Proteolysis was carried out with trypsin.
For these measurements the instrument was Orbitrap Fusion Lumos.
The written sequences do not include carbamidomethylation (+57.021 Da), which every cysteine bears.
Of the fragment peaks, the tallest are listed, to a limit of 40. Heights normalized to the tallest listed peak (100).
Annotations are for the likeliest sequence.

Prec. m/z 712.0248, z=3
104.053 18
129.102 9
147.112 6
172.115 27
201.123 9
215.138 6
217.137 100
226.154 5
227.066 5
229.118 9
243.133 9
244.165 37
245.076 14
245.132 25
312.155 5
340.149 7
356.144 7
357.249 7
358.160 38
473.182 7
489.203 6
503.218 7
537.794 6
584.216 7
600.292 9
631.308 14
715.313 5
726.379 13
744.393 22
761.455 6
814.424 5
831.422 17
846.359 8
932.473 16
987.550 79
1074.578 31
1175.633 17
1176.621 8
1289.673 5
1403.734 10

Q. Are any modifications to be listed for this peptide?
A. The answer is no.

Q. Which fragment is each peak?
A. 147.112 -> y1, 244.165 -> y2, 357.249 -> y3, 761.455 -> y6, 987.550 -> y8, 1074.578 -> y9, 537.794 -> y9^2+, 1175.633 -> y10, 1403.734 -> y12, 245.132 -> b2, 489.203 -> b4, 846.359 -> b7, 129.102 -> y1-18, 226.154 -> y2-18, 814.424 -> y14-18^2+, 217.137 -> a2, 201.123 -> internal DL-28, 215.138 -> internal LT, 227.066 -> internal ED-18, 229.118 -> internal DL, 243.133 -> internal LE, 245.076 -> internal ED, 340.149 -> internal LED-18, 356.144 -> internal PEE, 358.160 -> internal LED, 631.308 -> internal PEEFK, 744.393 -> internal PEEFKL, 104.053 -> imm M

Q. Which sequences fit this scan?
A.
1. MLEDLEDLTSPEEFKLPK - firm

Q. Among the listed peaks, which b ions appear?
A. b2, b4 and b7.

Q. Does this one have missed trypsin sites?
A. Yes; the enzyme missed 1, after K15.

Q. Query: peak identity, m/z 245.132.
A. You are looking at b2 at m/z 245.132, which corresponds to the first 2 residues (ML), charge 1+.